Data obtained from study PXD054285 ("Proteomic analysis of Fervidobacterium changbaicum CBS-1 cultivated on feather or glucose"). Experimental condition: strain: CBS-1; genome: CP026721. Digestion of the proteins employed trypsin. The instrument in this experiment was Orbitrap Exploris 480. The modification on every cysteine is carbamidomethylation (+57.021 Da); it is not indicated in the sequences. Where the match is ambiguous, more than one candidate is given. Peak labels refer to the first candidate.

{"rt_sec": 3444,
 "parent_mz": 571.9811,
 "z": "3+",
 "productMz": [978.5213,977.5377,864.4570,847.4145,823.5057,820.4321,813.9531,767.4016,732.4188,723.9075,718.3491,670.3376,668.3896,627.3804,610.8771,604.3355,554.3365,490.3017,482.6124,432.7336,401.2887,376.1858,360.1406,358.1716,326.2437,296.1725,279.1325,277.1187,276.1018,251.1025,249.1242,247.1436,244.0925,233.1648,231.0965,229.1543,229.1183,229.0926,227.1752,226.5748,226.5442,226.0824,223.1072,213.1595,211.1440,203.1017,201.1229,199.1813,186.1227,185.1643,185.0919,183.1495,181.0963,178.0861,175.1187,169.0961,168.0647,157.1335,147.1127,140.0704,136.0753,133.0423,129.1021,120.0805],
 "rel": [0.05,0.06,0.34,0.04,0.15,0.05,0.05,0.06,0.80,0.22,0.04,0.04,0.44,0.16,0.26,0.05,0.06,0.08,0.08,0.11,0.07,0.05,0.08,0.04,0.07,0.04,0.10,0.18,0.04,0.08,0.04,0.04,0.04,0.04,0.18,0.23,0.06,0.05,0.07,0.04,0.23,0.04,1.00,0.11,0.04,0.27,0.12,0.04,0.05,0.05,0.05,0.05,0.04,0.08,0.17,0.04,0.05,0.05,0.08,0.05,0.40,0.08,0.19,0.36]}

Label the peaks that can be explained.
| m/z | ion |
|---|---|
| 223.1072 | a2 |
| 732.4188 | y12^2 |
| 668.3896 | y11^2 |
| 136.0753 | imm. Y |
| 610.8771 | y10^2 |
| 723.9075 | y12-17^2 |
| 175.1187 | y1 |
| 627.3804 | y5 |
| 823.5057 | y7 |
| 201.1229 | int DL-28 |
| 490.3017 | y8^2 |
| 251.1025 | b2 |
| 401.2887 | y3 |
| 227.1752 | int II |
| 229.1183 | int DL |
| 554.3365 | y9^2 |
| 813.9531 | y13^2 |
| 244.0925 | int QD |
| 199.1813 | int II-28 |

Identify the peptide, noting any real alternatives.
* SYQDLQRPVPEIIR [99%]